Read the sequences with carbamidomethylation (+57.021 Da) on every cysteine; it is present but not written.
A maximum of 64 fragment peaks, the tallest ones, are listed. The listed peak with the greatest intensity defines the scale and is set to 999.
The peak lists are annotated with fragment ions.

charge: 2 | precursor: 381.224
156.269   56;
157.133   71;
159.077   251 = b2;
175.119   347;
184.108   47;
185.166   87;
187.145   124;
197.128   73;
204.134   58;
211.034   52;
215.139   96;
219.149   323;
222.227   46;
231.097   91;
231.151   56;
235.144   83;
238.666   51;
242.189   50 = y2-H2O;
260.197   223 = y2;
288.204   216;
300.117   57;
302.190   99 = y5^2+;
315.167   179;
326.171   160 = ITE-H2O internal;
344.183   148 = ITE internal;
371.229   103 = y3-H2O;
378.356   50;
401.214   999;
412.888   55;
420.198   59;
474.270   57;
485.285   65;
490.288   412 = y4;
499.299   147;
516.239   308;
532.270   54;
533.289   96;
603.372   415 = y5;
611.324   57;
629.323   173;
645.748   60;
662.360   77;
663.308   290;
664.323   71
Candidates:
1. SAITEIK: 0.80
2. anything else: 0.20
Observed mass: 760.433 Da

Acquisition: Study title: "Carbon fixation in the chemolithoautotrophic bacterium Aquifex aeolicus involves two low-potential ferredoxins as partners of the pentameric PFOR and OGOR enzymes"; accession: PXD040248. Sample from Aquifex aeolicus. Experimental condition: strain: VF5; material: cells; medium: SME mineral medium with H2/CO2 and thiosulfate; time: late exponential phase; extract: soluble fraction. The digesting enzyme was trypsin. Instrument used: Q Exactive. Fragmentation used: HCD.